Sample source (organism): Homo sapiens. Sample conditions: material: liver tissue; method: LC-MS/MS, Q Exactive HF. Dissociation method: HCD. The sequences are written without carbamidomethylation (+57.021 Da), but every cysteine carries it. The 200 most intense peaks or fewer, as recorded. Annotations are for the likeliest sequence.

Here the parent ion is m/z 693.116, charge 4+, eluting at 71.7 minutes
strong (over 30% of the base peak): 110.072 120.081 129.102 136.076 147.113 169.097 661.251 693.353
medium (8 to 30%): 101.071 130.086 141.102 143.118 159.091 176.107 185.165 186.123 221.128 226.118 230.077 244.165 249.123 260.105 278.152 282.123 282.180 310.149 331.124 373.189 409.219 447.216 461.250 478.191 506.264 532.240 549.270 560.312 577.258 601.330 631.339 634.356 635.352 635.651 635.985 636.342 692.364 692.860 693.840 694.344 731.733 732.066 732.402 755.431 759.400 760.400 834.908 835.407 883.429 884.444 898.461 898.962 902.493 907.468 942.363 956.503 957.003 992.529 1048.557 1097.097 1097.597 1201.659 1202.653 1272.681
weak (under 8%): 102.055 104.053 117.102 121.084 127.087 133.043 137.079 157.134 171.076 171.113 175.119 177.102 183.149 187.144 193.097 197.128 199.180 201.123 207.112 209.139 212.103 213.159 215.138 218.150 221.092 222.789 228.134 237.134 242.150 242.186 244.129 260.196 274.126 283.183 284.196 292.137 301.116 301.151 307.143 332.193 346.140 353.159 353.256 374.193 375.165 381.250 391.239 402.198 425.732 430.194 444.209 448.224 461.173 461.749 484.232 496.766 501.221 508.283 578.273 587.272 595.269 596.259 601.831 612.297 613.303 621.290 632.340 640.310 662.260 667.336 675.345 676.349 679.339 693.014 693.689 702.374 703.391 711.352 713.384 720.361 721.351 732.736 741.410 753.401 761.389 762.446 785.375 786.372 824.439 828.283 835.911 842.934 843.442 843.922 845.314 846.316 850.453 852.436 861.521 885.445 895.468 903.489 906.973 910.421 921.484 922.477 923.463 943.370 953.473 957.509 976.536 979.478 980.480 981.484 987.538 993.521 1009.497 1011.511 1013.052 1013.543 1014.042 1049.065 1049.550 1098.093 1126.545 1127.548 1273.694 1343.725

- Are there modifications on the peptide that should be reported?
  Modifications to report: none.

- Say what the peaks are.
  147.113: y1 +K, 260.196: y2 +L, 634.356: y5 +PNY, 762.446: y6 +K, 861.521: y7 +V, 976.536: y8 +D, 1201.659: y10 +PQ, 601.330: y10 2+, 1272.681: y11 +A, 1343.725: y12 +A, 842.934: y15 2+ +GFH, 906.973: y16 2+ +Q, 956.503: y17 2+ +V, 1013.052: y18 2+ +L, 1048.557: y19 2+ +A, 1097.097: y20 2+ +P, 731.733: y20 3+, 249.123: b2 +FT, 478.191: b4 +DN, 577.258: b5 +V, 129.102: y1-H2O, 130.086: y1-NH3, 242.186: y2-H2O, 898.461: y16-NH3 2+, 346.140: b3-H2O, 461.173: b4-NH3, 221.128: a2, 282.180: int. PAL, 284.196: int. ALV, 331.124: int. TDN, 375.165: int. PNY, 381.250: int. VPAL, 430.194: int. TDNV, 101.071: immonium Q, 110.072: immonium H, 120.081: immonium F, 136.076: immonium Y, 121.084: immonium F iso1, 137.079: immonium Y iso1, 283.183: int. PAL iso1, 601.831: y10 2+ iso1, 732.066: y20 3+ iso1, 732.402: y20 3+ iso2, 732.736: y20 3+ iso3, 843.442: y15 2+ iso1, 898.962: y16-NH3 2+ iso1, 907.468: y16 2+ iso1, 957.003: y17 2+ iso1, 957.509: y17 2+ iso2, 1049.065: y19 2+ iso1, 1097.597: y20 2+ iso1, 1098.093: y20 2+ iso2, 1202.653: y10 iso1, 1273.694: y11 iso1

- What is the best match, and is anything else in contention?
  #1 FTDNVPALVQGFHAAPQDVKPNYLK: 0.99

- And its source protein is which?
  MMS19 nucleotide excision repair protein homolog (MMS19, Q96T76), residues 869 to 893.

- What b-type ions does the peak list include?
  b2, b4 and b5.